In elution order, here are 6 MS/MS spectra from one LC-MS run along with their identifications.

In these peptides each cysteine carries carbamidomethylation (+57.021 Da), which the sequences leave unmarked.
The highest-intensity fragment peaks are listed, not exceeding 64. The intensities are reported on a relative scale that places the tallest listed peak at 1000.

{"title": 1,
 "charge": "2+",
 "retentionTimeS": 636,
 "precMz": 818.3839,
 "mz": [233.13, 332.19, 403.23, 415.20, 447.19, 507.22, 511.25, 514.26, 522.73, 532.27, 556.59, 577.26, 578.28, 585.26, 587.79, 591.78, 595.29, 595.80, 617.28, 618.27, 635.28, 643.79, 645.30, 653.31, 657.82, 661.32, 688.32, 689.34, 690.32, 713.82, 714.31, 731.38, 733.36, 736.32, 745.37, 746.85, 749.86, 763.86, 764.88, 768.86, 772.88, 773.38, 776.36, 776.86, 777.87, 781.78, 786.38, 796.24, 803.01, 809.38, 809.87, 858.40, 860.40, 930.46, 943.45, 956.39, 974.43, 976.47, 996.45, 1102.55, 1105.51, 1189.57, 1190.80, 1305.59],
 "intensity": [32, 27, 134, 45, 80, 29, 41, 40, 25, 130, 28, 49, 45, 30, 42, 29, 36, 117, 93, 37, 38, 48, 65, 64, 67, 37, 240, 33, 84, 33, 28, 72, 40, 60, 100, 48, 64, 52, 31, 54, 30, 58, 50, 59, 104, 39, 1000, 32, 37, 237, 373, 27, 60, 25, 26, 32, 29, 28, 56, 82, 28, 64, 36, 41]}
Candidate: M[Oxidation]IADSKNEAQEAGQK (99%)
Explained intensity: 60%
Cleavages seen: 8 of 14
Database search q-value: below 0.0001
Measured neutral mass: 1634.753 Da
Peaks accounted for: 332.19 is y3 +GQK | 403.23 is y4 +A | 532.27 is y5 +E | 731.38 is y7 +AQ | 860.40 is y8 +E | 1102.55 is y10 +KN | 1189.57 is y11 +S | 595.29 is y11^2 | 688.32 is y13^2 +AD | 447.19 is b4 | 776.36 is b7 +SKN | 617.28 is b11^2 | 514.26 is y5-18 | 645.30 is b6-17 | 643.79 is b12-18^2 | 736.32 is b14-18^2 | 233.13 is a2 | 786.38 is prec-64^2 | 809.38 is prec-18^2 | 809.87 is prec-17^2

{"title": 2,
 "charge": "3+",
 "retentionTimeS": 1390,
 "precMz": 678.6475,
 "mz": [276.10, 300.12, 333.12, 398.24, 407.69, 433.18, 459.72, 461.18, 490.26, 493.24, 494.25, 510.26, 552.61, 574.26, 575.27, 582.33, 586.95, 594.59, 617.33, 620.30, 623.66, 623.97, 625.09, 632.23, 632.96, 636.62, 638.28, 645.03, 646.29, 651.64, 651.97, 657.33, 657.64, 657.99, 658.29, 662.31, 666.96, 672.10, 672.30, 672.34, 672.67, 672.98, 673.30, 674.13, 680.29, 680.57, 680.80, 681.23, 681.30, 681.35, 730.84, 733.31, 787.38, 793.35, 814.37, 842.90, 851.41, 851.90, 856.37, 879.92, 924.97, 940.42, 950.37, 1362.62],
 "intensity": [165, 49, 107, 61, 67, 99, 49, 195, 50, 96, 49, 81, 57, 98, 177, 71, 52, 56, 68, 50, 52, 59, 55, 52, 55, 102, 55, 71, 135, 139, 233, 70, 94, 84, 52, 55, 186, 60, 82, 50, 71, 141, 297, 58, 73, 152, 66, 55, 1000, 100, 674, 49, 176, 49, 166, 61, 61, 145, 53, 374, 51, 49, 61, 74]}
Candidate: M[Oxidation]QGQIVPDSFTHGTSEQR (90%)
Explained intensity: 51%
Cleavages seen: 8 of 17
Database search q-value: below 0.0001
Measured neutral mass: 2032.921 Da
Peaks accounted for: 620.30 is y5 | 814.37 is y7 +HG | 407.69 is y7^2 | 575.27 is y10^2 +SFT | 681.30 is y12^2 +PD | 730.84 is y13^2 +V | 787.38 is y14^2 +I | 851.41 is y15^2 +Q | 879.92 is y16^2 +G | 586.95 is y16^3 | 276.10 is b2 +M[Oxidation]Q | 333.12 is b3 +G | 461.18 is b4 +Q | 574.26 is b5 +I | 672.30 is y12-18^2 | 842.90 is y15-17^2 | 510.26 is b5-64 | 793.35 is b15-17^2 | 433.18 is a4 | 398.24 is internal GQIV

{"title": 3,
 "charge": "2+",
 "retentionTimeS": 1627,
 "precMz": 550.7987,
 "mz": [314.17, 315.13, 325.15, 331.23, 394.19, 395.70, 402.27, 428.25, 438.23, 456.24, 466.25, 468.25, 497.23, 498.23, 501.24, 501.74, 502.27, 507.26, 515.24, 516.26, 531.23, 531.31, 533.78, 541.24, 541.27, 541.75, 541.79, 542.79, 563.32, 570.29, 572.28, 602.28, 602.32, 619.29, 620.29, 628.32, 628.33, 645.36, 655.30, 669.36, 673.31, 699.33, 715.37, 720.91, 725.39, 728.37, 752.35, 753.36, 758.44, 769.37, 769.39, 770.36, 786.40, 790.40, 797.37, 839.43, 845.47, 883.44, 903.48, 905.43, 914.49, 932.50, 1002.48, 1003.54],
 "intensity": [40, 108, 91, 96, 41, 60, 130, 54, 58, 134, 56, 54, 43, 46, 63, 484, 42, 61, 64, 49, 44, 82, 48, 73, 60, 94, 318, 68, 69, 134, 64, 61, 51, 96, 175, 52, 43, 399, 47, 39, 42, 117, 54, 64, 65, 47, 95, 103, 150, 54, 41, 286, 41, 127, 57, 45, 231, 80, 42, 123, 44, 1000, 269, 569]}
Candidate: NDIDVAAAALK (90%)
Explained intensity: 17%
Cleavages seen: 3 of 10
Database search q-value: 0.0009
Measured neutral mass: 1099.583 Da
Peaks accounted for: 331.23 is y3 +ALK | 402.27 is y4 +A | 758.44 is y8 | 699.33 is b7 | 770.36 is b8 +A | 325.15 is b3-18 | 752.35 is b8-18 | 541.79 is prec-18^2

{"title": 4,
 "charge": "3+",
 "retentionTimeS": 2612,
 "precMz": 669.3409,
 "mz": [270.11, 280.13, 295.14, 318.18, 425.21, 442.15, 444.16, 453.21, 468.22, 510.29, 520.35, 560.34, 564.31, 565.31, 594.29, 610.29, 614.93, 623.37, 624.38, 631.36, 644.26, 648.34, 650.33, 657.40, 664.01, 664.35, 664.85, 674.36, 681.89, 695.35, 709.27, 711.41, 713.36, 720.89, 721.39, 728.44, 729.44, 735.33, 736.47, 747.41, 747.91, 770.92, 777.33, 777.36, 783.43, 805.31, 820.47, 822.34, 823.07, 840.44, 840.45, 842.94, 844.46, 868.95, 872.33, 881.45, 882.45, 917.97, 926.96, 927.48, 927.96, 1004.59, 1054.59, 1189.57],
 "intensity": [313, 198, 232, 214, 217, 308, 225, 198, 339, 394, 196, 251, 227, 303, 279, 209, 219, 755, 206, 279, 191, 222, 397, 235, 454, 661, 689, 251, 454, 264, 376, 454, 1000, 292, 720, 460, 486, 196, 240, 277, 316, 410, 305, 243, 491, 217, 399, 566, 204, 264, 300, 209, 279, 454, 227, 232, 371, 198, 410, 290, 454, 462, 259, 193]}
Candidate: GPDGDAMGSTLALYHFLLK (99%)
Explained intensity: 19%
Cleavages seen: 10 of 18
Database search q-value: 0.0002
Measured neutral mass: 2005.001 Da
Peaks accounted for: 520.35 is y4 | 657.40 is y5 +H | 820.47 is y6 +Y | 1004.59 is y8 +AL | 681.89 is y12^2 | 747.41 is y13^2 +M | 840.45 is y15^2 +DA | 868.95 is y16^2 +G | 650.33 is y18^3 +PD | 270.11 is b3 +GPD | 442.15 is b5 +GD | 747.91 is y13^2 isotope

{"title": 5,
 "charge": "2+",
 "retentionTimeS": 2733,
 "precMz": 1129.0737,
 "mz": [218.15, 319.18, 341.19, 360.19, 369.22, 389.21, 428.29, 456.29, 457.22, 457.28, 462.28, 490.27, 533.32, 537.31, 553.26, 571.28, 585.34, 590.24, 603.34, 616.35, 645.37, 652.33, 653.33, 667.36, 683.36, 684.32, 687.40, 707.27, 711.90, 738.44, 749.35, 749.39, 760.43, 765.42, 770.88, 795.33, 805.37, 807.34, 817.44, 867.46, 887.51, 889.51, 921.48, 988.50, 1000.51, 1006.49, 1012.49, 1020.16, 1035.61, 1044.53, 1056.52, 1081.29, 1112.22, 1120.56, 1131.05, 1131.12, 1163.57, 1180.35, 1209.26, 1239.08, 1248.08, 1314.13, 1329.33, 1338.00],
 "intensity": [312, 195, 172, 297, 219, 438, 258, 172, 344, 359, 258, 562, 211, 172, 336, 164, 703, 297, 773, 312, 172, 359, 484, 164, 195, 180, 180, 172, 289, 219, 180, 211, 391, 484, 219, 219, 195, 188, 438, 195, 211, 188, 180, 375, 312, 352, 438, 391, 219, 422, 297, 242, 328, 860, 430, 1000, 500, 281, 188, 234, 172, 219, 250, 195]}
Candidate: GIFATLYTLCDDSLEQLVAK (90%)
Explained intensity: 21%
Cleavages seen: 7 of 19
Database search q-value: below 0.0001
Measured neutral mass: 2256.133 Da
Peaks accounted for: 218.15 is y2 +AK | 687.40 is y6 | 887.51 is y8 +SL | 389.21 is b4 | 490.27 is b5 +T | 603.34 is b6 +L | 867.46 is b8 +YT | 585.34 is b6-18 | 1120.56 is prec-17^2

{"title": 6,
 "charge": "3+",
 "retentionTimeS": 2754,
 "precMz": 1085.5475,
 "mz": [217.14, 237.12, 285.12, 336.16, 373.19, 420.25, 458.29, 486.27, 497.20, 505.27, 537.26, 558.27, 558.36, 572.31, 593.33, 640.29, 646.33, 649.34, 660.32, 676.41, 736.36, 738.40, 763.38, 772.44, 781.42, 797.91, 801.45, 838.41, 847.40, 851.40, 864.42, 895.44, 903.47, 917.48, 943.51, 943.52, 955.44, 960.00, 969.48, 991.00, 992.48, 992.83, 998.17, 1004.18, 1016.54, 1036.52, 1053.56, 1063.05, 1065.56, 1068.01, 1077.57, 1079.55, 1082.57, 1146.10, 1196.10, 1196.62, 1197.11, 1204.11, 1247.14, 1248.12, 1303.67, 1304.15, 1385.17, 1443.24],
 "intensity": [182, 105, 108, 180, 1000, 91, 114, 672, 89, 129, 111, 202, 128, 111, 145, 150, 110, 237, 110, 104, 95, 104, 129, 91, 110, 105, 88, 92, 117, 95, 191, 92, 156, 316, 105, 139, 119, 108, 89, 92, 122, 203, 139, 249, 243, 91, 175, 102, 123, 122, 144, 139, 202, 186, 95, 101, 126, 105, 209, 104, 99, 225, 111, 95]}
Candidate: MIQIYNTTEEINTAAADLFTAAAQDAIAKR (90%)
Explained intensity: 38%
Cleavages seen: 12 of 29
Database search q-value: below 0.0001
Measured neutral mass: 3253.621 Da
Peaks accounted for: 558.36 is y5 | 801.45 is y7 +QD | 943.52 is y9 +AA | 781.42 is y15^2 | 960.00 is y19^2 | 1016.54 is y20^2 +I | 1196.10 is y23^2 +TEE | 1303.67 is y25^2 +NT | 1385.17 is y26^2 +Y | 1004.18 is y28^3 +QI | 373.19 is b3 +MIQ | 486.27 is b4 +I | 649.34 is b5 +Y | 763.38 is b6 +N | 864.42 is b7 +T | 847.40 is b7-17 | 1079.55 is prec-18^3

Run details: Organism: Flavobacterium sp. F52. Whole-cell proteomics of Flavobacterium strains grown on xyloglucan versus glucose as sole carbon source to identify the machinery for xyloglucan utilisation. Triplicate cultures were compared by label-free quantification, revealing an induced polysaccharide utilisation locus (XyGUL). Conditions of this sample: strain: DSM2064 (UW101); material: whole cells; medium: minimal A medium with xyloglucan. Proteins were subjected to digestion with trypsin. Mass spectrometer: Orbitrap Fusion.